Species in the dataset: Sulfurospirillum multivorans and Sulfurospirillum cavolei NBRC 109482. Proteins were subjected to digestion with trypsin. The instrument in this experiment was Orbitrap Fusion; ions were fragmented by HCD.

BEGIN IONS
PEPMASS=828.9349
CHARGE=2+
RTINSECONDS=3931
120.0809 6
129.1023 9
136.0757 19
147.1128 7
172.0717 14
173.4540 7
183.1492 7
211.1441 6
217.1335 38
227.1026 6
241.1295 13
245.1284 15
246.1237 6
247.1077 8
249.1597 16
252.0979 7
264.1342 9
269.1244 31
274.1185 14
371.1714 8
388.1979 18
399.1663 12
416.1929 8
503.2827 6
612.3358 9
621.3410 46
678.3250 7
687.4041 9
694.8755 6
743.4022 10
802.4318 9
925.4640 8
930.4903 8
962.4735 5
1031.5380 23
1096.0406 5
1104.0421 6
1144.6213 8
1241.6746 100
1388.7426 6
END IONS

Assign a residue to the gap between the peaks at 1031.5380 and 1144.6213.
The two peaks differ by 113.0833; this matches leucine or isoleucine (L/I), residue mass 113.0841.

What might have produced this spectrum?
{"GNPFPLTQDALADAVK": "99%"}

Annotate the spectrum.
y1+ = 147.11; y5+ = 503.28; y7+ = 687.40; y8+ = 802.43; y9+ = 930.49; y10+ = 1031.54; y11+ = 1144.62; y12+ = 1241.67; y12++ = 621.34; y13+ = 1388.74; y13++ = 694.88; y14++ = 743.40; b2+ = 172.07; b3+ = 269.12; b4+ = 416.19; y1-H2O+ = 129.10; y12-H2O++ = 612.34; b3-NH3+ = 252.10; b4-NH3+ = 399.17; a3+ = 241.13; a4+ = 388.20; int(PL-CO) = 183.15; int(PL) = 211.14; int(PF-CO) = 217.13; int(PF) = 245.13; imm. F = 120.08

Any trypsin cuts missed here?
None.